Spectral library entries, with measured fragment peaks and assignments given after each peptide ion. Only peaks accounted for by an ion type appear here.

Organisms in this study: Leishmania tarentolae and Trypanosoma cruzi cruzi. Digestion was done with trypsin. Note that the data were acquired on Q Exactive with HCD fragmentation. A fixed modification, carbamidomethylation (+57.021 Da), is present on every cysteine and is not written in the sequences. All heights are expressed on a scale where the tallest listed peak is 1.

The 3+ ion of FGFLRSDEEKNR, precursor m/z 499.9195
112.0874 / 0.01 R-NH3 immonium
120.0811 / 1.00 F immonium
175.1190 / 0.07 y1
177.1023 / 0.05 a2
205.0972 / 0.04 b2
233.1652 / 0.06 internal FL-CO
261.1604 / 0.02 internal FL
264.6485 / 0.01 y4-H2O++
272.1350 / 0.02 y2-NH3
289.1616 / 0.02 y2
324.1672 / 0.02 a3
417.2577 / 0.05 y3
546.3000 / 0.02 y4
573.7999 / 0.03 y9++
647.3342 / 0.05 y10++
666.8366 / 0.02 y11-H2O++
667.3323 / 0.02 y11-NH3++
675.3491 / 0.02 y5
675.8423 / 0.19 y11++
877.4054 / 0.02 y7
Est. probability: 0.99